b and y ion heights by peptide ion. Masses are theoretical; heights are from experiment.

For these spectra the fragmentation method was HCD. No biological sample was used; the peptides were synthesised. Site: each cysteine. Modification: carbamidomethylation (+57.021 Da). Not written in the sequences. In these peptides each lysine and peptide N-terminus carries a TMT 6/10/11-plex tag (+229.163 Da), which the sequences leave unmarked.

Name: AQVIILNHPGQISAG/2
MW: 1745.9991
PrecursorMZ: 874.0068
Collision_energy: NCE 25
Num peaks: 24
301.207 7 b1
429.266 8 b2
475.251 2 y5
528.334 11 b3
559.848 11 b8++
608.374 2 b9++
629.325 92 y7
636.885 10 b10++
641.418 14 b4
700.914 63 b11++
754.502 16 b5
757.456 100 b12++
766.384 11 y8
800.972 30 b13++
836.491 44 b14++
867.586 17 b6
880.427 7 y9
981.629 26 b7
993.511 5 y10
1106.595 4 y11
1118.688 57 b8
1219.679 3 y12
1318.748 3 y13
1446.806 2 y14

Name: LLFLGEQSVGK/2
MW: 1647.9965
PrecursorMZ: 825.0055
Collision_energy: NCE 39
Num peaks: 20
343.254 100 b1
376.276 23 y1
433.297 64 y2
456.338 88 b2
532.366 21 y3
603.407 77 b3
619.398 30 y4
716.491 31 b4
747.456 19 y5
773.512 14 b5
876.499 9 y6
902.555 19 b6
933.520 49 y7
1030.613 15 b7
1046.604 25 y8
1117.646 12 b8
1193.673 22 y9
1216.714 4 b9
1273.735 3 b10
1306.757 16 y10

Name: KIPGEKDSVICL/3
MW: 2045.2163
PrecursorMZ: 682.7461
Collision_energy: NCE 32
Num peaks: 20
132.102 8 y1
292.133 100 y2
294.218 44 b1++
350.760 81 b2++
399.286 2 b3++
405.217 11 y3
427.797 5 b4++
492.318 11 b5++
587.428 23 b1
670.947 5 b6++
673.863 5 y10++
700.512 21 b2
728.461 37 b7++
771.977 47 b8++
821.511 79 b9++
878.053 52 b10++
958.068 3 b11++
983.629 3 b5
1063.602 3 y7
1346.719 15 y10

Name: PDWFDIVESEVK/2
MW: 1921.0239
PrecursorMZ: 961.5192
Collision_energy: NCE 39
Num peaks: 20
376.276 53 y1
442.250 100 b2
475.344 27 y2
604.387 9 y3
628.329 17 b3
691.419 20 y4
775.398 10 b4
820.461 14 y5
890.425 53 b5
919.530 12 y6
1003.509 16 b6
1032.614 14 y7
1102.577 9 b7
1147.641 7 y8
1231.620 7 b8
1294.709 5 y9
1318.652 2 b9
1447.694 4 b10
1480.788 6 y10
1546.763 2 b11

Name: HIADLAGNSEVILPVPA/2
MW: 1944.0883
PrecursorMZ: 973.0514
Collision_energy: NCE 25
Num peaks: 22
187.108 51 y2
286.176 2 y3
383.229 19 y4
496.313 8 y5
551.350 2 b3
554.801 2 b9++
619.322 38 b10++
666.377 3 b4
668.857 100 b11++
725.399 85 b12++
779.461 2 b5
781.941 35 b13++
830.467 11 b14++
850.498 5 b6
880.001 8 b15++
907.520 2 b7
928.528 3 b16++
1237.637 4 b10
1336.706 9 b11
1449.790 13 b12
1562.874 25 b13
1758.995 4 b15

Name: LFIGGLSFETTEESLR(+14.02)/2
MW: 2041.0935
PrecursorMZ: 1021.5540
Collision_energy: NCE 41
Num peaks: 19
189.135 57 y1
302.219 7 y2
343.254 100 b1
389.251 19 y3
490.323 63 b2
518.293 13 y4
603.407 17 b3
647.336 3 y5
660.428 11 b4
717.450 18 b5
748.384 2 y6
830.534 9 b6
849.431 6 y7
850.430 6 y15++
917.566 9 b7
978.474 2 y8
1193.677 2 b9
1439.701 2 y13
1552.785 2 y14

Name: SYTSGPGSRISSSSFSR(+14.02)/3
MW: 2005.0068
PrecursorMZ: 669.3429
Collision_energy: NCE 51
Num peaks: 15
189.135 100 y1
276.167 16 y2
317.202 94 b1
423.235 11 y3
480.266 55 b2
510.267 9 y4
581.313 39 b3
597.299 10 y5
668.345 31 b4
684.331 15 y6
725.367 55 b5
771.363 27 y7
879.441 7 b7
884.447 14 y8
966.473 7 b8

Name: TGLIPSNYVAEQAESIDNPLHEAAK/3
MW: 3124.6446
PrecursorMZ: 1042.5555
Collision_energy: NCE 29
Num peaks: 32
331.218 7 b1
376.276 24 y1
388.239 7 b2
392.729 14 y5++
447.313 16 y2
497.798 15 y7++
501.323 35 b3
518.350 26 y3
554.819 15 y8++
612.333 7 y9++
614.407 100 b4
647.393 38 y4
668.875 4 y10++
776.912 3 y12++
784.451 34 y5
798.492 4 b6
812.431 7 y13++
897.536 5 y6
912.535 15 b7
976.500 9 y16++
994.588 32 y7
1075.599 17 b8
1108.631 12 y8
1174.667 22 b9
1223.658 19 y9
1245.704 11 b10
1256.630 11 y21++
1336.742 5 y10
1374.747 12 b11
1423.774 8 y11
1623.854 5 y13
1702.885 5 b14

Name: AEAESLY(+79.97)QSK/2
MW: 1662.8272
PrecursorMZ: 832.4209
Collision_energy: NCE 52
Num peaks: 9
301.207 71 b1
376.276 19 y1
430.250 100 b2
463.308 17 y2
501.287 37 b3
591.366 4 y3
630.330 45 b4
717.362 27 b5
830.446 4 b6

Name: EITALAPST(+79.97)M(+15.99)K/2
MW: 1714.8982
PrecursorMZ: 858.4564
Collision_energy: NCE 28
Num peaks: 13
359.213 25 b1
376.276 31 y1
472.297 31 b2
523.311 28 y2
573.345 20 b3
644.382 33 b4
757.466 57 b5
828.503 100 b6
888.410 29 y5
959.447 10 y6
1012.588 4 b8
1072.531 5 y7
1244.616 5 y9

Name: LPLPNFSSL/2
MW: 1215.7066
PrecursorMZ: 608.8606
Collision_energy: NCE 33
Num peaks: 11
132.102 6 y1
219.134 22 y2
306.166 3 y3
343.254 19 b1
440.307 5 b2
453.234 1 y4
553.391 100 b3
664.330 4 y6
764.487 56 b5
911.555 9 b6
998.587 7 b7

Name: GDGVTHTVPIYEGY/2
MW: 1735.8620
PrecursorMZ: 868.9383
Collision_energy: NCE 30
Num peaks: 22
182.081 6 y1
239.103 8 y2
368.145 5 y3
402.219 18 b2
449.235 100 b7++
459.240 4 b3
498.769 73 b8++
531.209 24 y4
547.296 38 b9++
558.308 26 b4
603.838 41 b10++
644.293 1 y5
659.356 39 b5
685.369 14 b11++
741.345 74 y6
749.891 18 b12++
778.401 12 b13++
796.415 30 b6
840.414 5 y7
897.463 61 b7
996.531 70 b8
1206.668 4 b10

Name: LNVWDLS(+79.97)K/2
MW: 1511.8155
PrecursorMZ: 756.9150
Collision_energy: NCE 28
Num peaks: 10
343.254 52 b1
376.276 78 y1
457.297 30 b2
556.366 49 b3
656.358 20 y3
742.445 19 b4
857.472 100 b5
957.464 11 y5
970.556 16 b6
1170.576 9 y7